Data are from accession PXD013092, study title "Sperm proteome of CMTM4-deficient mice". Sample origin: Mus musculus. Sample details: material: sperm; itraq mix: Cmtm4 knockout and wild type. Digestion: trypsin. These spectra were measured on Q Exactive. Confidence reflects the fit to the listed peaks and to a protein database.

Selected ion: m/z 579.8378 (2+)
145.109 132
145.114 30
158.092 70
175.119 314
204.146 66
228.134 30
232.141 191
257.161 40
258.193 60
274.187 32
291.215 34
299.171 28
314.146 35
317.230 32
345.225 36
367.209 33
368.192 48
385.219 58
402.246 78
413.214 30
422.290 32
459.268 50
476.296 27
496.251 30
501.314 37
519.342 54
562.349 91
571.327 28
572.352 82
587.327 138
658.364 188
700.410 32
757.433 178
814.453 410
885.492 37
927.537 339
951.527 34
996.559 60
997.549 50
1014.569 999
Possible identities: {"[+144.1021]-SLGGQAVQVR": "almost certain"}
Calculated monoisotopic mass: 1157.6639 Da
Precursor mass error: -2.4 ppm
Backbone bonds with an ion: 9 of 9
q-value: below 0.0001
Source protein: Scinderin (Scin, Q60604)
Position in protein: 463-472
Observed mass: 1157.661 Da
Order taken from the database: none
Ions assigned: 145.11 [cleaved tag] | 158.09 [y1-NH3] | 175.12 [y1] | 204.15 [a1] | 228.13 [VQ internal] | 232.14 [b1] | 257.16 [y2-NH3] | 274.19 [y2] | 299.17 [QAV internal] | 314.15 [GGQA internal] | 317.23 [a2] | 345.23 [b2] | 385.22 [y3-NH3] | 402.25 [b3] | 459.27 [b4] | 501.31 [y4] | 571.33 [parent-NH3++] | 572.35 [y5] | 587.33 [b5] | 658.36 [b6] | 700.41 [y6] | 757.43 [b7] | 814.45 [y8] | 885.49 [b8] | 927.54 [y9]